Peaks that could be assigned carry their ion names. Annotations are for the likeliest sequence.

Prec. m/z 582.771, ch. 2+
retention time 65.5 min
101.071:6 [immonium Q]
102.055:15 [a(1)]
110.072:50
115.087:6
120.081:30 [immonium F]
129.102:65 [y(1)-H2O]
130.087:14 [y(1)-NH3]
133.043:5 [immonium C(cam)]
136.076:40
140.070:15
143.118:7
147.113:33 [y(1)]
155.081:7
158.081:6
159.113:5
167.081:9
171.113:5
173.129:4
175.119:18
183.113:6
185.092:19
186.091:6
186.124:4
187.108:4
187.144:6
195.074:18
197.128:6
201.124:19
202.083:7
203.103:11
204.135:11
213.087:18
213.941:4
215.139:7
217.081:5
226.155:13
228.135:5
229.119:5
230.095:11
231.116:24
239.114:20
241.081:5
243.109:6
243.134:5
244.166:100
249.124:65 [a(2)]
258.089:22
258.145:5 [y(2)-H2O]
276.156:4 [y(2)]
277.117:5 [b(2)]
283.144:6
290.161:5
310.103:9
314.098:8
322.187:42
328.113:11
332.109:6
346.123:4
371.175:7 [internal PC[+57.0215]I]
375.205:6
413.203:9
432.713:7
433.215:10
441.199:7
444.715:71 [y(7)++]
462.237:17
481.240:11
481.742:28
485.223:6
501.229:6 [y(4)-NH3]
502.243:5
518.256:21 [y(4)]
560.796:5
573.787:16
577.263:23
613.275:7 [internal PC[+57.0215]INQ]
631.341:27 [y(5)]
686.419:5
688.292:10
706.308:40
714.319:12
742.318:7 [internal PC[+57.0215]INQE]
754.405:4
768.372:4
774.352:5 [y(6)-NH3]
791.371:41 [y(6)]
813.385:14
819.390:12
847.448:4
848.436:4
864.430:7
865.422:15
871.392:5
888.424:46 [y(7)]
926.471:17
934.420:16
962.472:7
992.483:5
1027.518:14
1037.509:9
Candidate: EFPC[+57.0215]INQEK [99%]
Modified residues: carbamidomethylation on C4 | Matched intensity: 33% | Cleavages seen: 6 of 8 | Protein: Copine-3 (DPMN_171158, A0A9D4E171) | Neutral mass: 1163.527 Da

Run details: Sample origin: Dreissena rostriformis bugensis. Sample details: material: digestive gland. Peptides were generated by digestion with trypsin. Instrument used: Q Exactive HF-X.